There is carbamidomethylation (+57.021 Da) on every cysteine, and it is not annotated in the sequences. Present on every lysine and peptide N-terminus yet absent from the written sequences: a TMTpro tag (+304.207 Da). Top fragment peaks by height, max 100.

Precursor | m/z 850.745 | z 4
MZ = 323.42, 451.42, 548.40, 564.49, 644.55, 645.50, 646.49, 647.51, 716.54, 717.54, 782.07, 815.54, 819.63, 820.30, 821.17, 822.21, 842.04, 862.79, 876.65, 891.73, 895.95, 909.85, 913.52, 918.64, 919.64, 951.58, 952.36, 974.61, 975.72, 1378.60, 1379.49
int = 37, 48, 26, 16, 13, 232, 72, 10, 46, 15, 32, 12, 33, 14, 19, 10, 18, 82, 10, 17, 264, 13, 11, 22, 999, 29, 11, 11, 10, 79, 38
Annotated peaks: 919.64: b19+++, 895.95: b18+++, 645.50: y3, 862.79: b17+++, 1378.60: b19++, 646.49: y3 isotope, 451.42: y1, 716.54: y4, 323.42: y3++, 819.63: b16+++, 782.07: b15+++, 548.40: y2, 717.54: y4 isotope, 974.61: b6
Top hit: AAVLWEPHKPFTIEDIEVAPPK
Match probability: 90%
Matched intensity: 88% | Bond coverage: 8 of 21 | Neutral mass: 3398.951 Da | Order not fixed by the main ion series: A1-E6, P7-D15

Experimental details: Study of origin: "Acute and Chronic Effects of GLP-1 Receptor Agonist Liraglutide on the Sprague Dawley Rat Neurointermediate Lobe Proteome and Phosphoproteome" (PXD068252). Sampled organism(s): Rattus norvegicus. Conditions of this sample: material: neurointermediate lobe of pituitary; strain: Sprague Dawley; fraction: 12. Protein digestion was performed with trypsin. Fragmentation was carried out by CID, with Orbitrap Fusion Lumos as the instrument. Fragments were measured at unit resolution, so match them within 0.5 m/z.